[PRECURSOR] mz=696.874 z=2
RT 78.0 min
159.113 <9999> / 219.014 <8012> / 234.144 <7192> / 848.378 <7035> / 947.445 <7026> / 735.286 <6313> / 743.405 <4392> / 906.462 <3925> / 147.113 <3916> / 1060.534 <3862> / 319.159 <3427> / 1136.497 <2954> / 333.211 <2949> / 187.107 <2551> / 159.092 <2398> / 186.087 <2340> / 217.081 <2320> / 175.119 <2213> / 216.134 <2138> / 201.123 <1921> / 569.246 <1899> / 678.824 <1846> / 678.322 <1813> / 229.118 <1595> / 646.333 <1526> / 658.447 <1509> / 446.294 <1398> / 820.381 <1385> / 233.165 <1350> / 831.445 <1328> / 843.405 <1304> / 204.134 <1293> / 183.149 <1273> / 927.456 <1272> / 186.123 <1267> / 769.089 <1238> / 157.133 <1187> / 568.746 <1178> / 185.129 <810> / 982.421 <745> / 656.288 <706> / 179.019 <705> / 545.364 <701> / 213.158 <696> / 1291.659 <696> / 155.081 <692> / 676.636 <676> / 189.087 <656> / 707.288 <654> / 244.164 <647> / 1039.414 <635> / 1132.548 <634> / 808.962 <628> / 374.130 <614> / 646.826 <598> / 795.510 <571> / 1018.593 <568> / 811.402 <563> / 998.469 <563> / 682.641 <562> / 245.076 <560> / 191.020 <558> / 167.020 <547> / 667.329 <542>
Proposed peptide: [-17.0265]-QELDEHIVIVSK
Reliability: almost certain, 99%
Could also be: n/a
Elemental formula: C62H101N15O21
Theoretical neutral mass: 1391.7296 Da
Share of listed intensity explained: 36%
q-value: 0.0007
Measured neutral mass: 1391.733 Da
Residues the ladder does not order: Q1-E5
Fragment assignments:
159.113 <9999> [none] / 219.014 <8012> [none] / 234.144 <7192> [y2] / 848.378 <7035> [b7] / 947.445 <7026> [b8] / 735.286 <6313> [b6] / 743.405 <4392> [none] / 906.462 <3925> [none] / 147.113 <3916> [y1] / 1060.534 <3862> [b9] / 319.159 <3427> [none] / 1136.497 <2954> [none] / 333.211 <2949> [y3] / 187.107 <2551> [none] / 159.092 <2398> [none] / 186.087 <2340> [none] / 217.081 <2320> [none] / 175.119 <2213> [none] / 216.134 <2138> [y2-18] / 201.123 <1921> [none] / 569.246 <1899> [none] / 678.824 <1846> [none] / 678.322 <1813> [none] / 229.118 <1595> [none] / 646.333 <1526> [none] / 658.447 <1509> [y6] / 446.294 <1398> [y4] / 820.381 <1385> [a7] / 233.165 <1350> [none] / 831.445 <1328> [none] / 843.405 <1304> [none] / 204.134 <1293> [none] / 183.149 <1273> [none] / 927.456 <1272> [none] / 186.123 <1267> [none] / 769.089 <1238> [none] / 157.133 <1187> [none] / 568.746 <1178> [none] / 185.129 <810> [none] / 982.421 <745> [none] / 656.288 <706> [none] / 179.019 <705> [none] / 545.364 <701> [y5] / 213.158 <696> [none] / 1291.659 <696> [none] / 155.081 <692> [none] / 676.636 <676> [none] / 189.087 <656> [none] / 707.288 <654> [none] / 244.164 <647> [none] / 1039.414 <635> [none] / 1132.548 <634> [none] / 808.962 <628> [none] / 374.130 <614> [none] / 646.826 <598> [none] / 795.510 <571> [y7] / 1018.593 <568> [none] / 811.402 <563> [none] / 998.469 <563> [none] / 682.641 <562> [none] / 245.076 <560> [none] / 191.020 <558> [none] / 167.020 <547> [none] / 667.329 <542> [none]

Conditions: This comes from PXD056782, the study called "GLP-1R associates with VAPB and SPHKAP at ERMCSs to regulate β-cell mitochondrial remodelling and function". The analysed material came from Rattus norvegicus. Recorded for this sample: material: beta cell line (insulinoma cells); extract: anti-FLAG co-immunoprecipitate, on-bead tryptic digest. Proteins were subjected to digestion with trypsin. The instrument in this experiment was Q Exactive; ions were fragmented by HCD.